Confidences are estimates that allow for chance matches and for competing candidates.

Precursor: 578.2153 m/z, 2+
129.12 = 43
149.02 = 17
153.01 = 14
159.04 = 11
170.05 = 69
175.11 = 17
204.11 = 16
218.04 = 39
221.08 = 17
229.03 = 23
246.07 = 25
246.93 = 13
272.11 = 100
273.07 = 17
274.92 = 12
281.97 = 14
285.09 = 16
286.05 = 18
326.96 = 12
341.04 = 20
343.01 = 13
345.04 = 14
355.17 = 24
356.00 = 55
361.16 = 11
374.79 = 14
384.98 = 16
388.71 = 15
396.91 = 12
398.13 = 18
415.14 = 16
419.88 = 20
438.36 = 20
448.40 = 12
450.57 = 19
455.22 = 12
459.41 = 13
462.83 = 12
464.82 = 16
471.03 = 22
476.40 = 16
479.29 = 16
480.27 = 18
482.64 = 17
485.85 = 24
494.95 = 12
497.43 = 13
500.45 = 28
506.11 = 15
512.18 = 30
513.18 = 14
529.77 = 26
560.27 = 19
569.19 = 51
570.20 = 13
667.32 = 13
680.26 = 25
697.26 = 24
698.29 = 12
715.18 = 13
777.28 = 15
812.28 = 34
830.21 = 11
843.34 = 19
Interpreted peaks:
175.11	y1 +R
272.11	y2 +P
667.32	y7
246.07	b2 +NM
361.16	b3 +D
455.22	y5-H3PO4
512.18	y6-H3PO4
697.26	y8-H3PO4
812.28	y9-H3PO4
229.03	b2-NH3
343.01	b3-H2O
471.03	b4-H2O
218.04	a2
398.13	y4-H3PO4 or y8++
569.19	parent-H2O++
513.18	y6-H3PO4 iso1
698.29	y8-H3PO4 iso1
Putative peptide: NMDQGGGGS(ph)PR
Match probability: 0.99
Other possibilities: none close
Modifications: phosphorylation on S9
Theoretical neutral mass: 1154.4176 Da
Share of listed intensity explained: 34%
Cleavages seen: 5 of 10
Source protein: Ubiquitin carboxyl-terminal hydrolase 24 (Usp24, B1AY13)
Neutral mass: 1154.416 Da
Order not fixed by the main ion series: N1-M2, G5-S9

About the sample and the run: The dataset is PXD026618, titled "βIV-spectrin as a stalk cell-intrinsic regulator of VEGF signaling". The biological source of the sample is Mus musculus. The sample: material: endothelial cells; extract: phosphopeptide enrichment, TiO2. The instrument was Orbitrap Fusion Lumos. Fragment tolerance: 0.5 m/z.